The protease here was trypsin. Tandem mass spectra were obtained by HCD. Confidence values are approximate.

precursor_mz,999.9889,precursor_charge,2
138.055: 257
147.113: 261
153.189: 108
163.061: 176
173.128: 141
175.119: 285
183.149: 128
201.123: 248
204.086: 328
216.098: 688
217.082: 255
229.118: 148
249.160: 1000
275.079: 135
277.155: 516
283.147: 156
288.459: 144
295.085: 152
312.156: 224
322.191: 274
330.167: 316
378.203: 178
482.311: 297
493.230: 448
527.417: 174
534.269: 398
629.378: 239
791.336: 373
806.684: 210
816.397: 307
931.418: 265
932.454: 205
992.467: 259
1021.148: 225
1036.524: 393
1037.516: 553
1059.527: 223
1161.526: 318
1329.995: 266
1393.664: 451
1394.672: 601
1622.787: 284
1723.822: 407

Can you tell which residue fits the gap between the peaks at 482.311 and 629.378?
For a gap of 147.067, the match is phenylalanine (F), with residue mass 147.068.

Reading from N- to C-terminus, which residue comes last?
It is lysine (K).

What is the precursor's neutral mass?
Computed: 1997.963 Da. Method: (m/z − 1.00728) × 2.

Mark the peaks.
147.113: y1 +K, 482.311: y4 +HVV, 629.378: y5 +F, 1393.664: y11, 277.155: b2 +YL, 378.203: b3 +T, 493.230: b4 +D, 249.160: a2, 312.156: LTD-H2O internal, 330.167: LTD internal, 1394.672: y11 isotope

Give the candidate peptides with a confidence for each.
YLTDIDELYEDFHVVK, probability 99%

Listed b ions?
b2, b3 and b4.

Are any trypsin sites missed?
No missed sites.

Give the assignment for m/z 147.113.
That peak, m/z 147.113, is y1: the last residue (K), charge 1+.

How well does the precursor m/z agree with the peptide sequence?
A theoretical m/z of 999.9884 puts the error at +0.5 ppm.